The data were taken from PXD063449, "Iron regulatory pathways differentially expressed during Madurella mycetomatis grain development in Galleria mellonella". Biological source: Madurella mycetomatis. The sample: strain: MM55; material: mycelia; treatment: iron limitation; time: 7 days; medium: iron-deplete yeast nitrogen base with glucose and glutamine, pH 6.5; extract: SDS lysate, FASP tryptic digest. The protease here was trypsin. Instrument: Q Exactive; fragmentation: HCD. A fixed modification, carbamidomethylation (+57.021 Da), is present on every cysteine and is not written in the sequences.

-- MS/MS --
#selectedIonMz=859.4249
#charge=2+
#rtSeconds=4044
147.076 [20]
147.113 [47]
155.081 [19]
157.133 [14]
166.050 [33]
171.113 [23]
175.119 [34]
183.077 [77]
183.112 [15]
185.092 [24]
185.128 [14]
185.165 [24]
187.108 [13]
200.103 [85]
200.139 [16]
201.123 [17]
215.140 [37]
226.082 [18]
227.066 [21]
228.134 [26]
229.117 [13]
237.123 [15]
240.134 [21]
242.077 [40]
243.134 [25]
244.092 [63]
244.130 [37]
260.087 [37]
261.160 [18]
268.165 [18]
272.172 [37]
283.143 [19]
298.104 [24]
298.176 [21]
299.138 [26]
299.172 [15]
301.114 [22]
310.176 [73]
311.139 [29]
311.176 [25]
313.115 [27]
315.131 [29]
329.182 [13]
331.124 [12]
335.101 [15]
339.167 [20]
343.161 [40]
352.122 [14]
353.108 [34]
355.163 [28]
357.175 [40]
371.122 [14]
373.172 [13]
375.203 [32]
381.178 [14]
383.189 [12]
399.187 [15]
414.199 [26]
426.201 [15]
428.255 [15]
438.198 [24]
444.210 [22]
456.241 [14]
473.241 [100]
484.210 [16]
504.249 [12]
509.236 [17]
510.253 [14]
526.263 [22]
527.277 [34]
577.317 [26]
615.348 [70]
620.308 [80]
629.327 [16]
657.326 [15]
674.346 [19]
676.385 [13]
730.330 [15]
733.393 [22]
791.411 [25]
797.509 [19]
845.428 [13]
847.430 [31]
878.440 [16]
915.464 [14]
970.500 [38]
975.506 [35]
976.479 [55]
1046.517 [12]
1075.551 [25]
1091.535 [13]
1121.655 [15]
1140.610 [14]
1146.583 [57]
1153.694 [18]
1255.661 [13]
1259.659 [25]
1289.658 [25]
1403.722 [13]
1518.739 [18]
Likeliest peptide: AQDGSIAVENLFYYK
Conf.: firm
Molecular formula: C79H116N18O25 | Theoretical neutral mass: 1716.8359 Da | Precursor mass error: -0.4 ppm | Cleavages seen: 12 of 14 | Source protein: Mitochondrial acidic protein mam33 (MMYC01_208222, A0A175VTP0) | Location: 210-224 | Protein's organism: Madurella mycetomatis | Observed mass: 1716.835 Da | Residues whose order the peaks leave open: A1-Q2, G4-S5
Assigned peaks:
ion	m/z
y1	147.113
y2	310.176
y3	473.241
y4	620.308
y5	733.393
y6	847.430
y7	976.479
y8	1075.551
y9	1146.583
y10	1259.659
y12	1403.722
y13	1518.739
b2	200.103
b3	315.131
b2-NH3	183.077
b3-NH3	298.104
internal DGS-H2O	242.077
internal DGS	260.087
internal QDG	301.114
internal GSIA	329.182
internal ENL-H2O	339.167
internal VEN	343.161
internal ENL	357.175
internal DGSI	373.172
internal NLF	375.203
internal AVEN	414.199
internal ENLF	504.249